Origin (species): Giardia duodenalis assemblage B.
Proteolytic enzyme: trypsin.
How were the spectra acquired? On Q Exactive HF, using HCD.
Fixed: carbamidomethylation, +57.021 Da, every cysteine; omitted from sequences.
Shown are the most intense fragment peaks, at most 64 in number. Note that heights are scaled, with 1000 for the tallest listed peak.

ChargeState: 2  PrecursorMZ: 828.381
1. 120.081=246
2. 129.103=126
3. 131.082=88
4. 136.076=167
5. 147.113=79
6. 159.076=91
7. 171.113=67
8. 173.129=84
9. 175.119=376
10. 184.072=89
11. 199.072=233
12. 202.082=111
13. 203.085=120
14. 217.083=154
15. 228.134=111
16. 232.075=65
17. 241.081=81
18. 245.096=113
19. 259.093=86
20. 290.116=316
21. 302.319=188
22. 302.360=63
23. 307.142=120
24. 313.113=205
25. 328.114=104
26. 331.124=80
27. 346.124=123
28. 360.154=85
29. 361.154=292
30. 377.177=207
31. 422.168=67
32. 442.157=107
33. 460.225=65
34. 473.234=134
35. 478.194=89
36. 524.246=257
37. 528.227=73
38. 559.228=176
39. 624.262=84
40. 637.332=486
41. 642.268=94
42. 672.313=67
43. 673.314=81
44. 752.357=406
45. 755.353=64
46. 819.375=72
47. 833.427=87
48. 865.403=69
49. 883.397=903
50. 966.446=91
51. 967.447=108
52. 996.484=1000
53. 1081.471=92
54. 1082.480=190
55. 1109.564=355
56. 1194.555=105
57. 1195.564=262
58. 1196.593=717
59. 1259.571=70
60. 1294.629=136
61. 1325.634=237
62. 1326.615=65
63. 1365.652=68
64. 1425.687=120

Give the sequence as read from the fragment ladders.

Charge 2+ and m/z 828.381 put the neutral mass of the precursor at 1654.747 Da.

Reading the y ions from the C-terminus, with water plus a proton (19.018) as the start:
y1 175.119: +156.101 = R
y3 377.177: +202.058 = a gap that fits A + M, or D + S (order open)
y4 524.246: +147.069 = F
y5 637.332: +113.086 = L/I
y6 752.357: +115.025 = D
y7 883.397: +131.040 = M
y8 996.484: +113.087 = L/I
y9 1109.564: +113.080 = L/I
y10 1196.593: +87.029 = S
y11 1325.634: +129.041 = E
Last y -> MH+ (whole peptide): 330.12 = a stretch that the mass alone does not identify

b ladder (N-terminus first), start = proton (1.007):
b ion 202.082: +201.075 = a gap that fits N + S (order open)
b ion 331.124: +129.042 = E

From these steps alone: <201.075>EESLLMDLF<202.058>R. I and L are not distinguished.

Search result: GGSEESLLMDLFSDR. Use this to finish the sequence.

- GGS: calculated 201.075, observed 201.075
- SD: calculated 202.059, observed 202.058
Calculated mass 1654.751 Da; observed 1654.747 Da.

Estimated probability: 99%
Assigned peaks: 120.081 -> F immonium; 175.119 -> y(1); 184.072 -> b(3)-H2O; 199.072 -> internal-SE-H2O; 202.082 -> b(3); 217.083 -> internal-SE; 241.081 -> internal-EE-H2O; 259.093 -> internal-EE; 313.113 -> b(4)-H2O; 328.114 -> internal-SEE-H2O; 331.124 -> b(4); 346.124 -> internal-SEE; 360.154 -> y(3)-NH3; 377.177 -> y(3); 442.157 -> b(5)-H2O; 524.246 -> y(4); 637.332 -> y(5); 642.268 -> b(7)-H2O; 752.357 -> y(6); 755.353 -> b(8)-H2O; 819.375 -> p-H2O^2; 883.397 -> y(7); 996.484 -> y(8); 1109.564 -> y(9); 1196.593 -> y(10); 1325.634 -> y(11)